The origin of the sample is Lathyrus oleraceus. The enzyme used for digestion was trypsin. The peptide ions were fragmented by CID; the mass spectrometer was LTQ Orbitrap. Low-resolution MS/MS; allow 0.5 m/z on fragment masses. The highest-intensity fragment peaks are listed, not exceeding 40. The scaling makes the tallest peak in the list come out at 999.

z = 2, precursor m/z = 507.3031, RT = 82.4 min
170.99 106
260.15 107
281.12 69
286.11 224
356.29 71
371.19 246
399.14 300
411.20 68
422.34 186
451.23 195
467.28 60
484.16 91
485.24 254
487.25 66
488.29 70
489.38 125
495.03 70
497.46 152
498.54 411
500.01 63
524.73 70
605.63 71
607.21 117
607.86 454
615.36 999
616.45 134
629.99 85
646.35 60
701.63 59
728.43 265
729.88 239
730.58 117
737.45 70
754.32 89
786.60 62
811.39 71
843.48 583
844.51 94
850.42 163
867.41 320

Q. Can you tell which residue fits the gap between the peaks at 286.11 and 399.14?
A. Difference 113.03, in line with leucine or isoleucine (L/I) (residue mass 113.08).

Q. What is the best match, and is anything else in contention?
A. GLDIINQIK
Confidence: very high
Also possible: -

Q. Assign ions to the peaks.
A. 615.36 [y5], 843.48 [y7], 498.54 [precursor-H2O^2], 867.41 [b8], 399.14 [b4], 728.43 [y6], 485.24 [y4-NH3], 371.19 [y3-NH3 or a4], 286.11 [b3], 422.34 [y7^2], 850.42 [b8-NH3], 616.45 [y5+i], 260.15 [y2], 170.99 [b2], 844.51 [y7+i], 754.32 [b7], 737.45 [b7-NH3]

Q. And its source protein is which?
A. Peroxidase (KIW84_014626, A0A9D5BNL0, Pisum sativum), residues 103 to 111.